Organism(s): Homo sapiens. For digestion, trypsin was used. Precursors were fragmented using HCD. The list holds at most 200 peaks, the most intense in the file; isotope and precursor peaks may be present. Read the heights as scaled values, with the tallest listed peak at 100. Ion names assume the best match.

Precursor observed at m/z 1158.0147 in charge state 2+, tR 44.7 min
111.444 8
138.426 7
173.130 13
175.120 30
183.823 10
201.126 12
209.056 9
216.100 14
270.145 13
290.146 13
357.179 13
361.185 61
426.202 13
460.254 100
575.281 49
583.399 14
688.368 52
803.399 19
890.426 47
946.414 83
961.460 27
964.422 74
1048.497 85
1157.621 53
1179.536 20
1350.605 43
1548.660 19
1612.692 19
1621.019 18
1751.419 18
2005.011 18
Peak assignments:
  175.120 y1 +R
  290.146 y2 +D
  361.185 y3 +A
  460.254 y4 +V
  575.281 y5 +D
  688.368 y6 +L
  803.399 y7 +D
  890.426 y8 +S
  961.460 y9 +A
  1048.497 y10 +S
  1179.536 y11 +M
  1350.605 y13 +GN
  216.100 b2 +SQ
  1548.660 y15-CH4SO
  173.130 int(SL-CO)
  201.126 int(SL)
Matches:
- SQSSSLLDM[Oxidation]GNMSASDLDVADR (0.99)
Mods: oxidation on M9
Monoisotopic mass: 2314.0053 Da
Error: +4.1 ppm
Intensity explained: 62%
Bond coverage: 13 of 21
Organism: Homo sapiens
Measured neutral mass: 2314.015 Da
Order not fixed by the main ion series: S1-Q2, S3-M9, G10-N11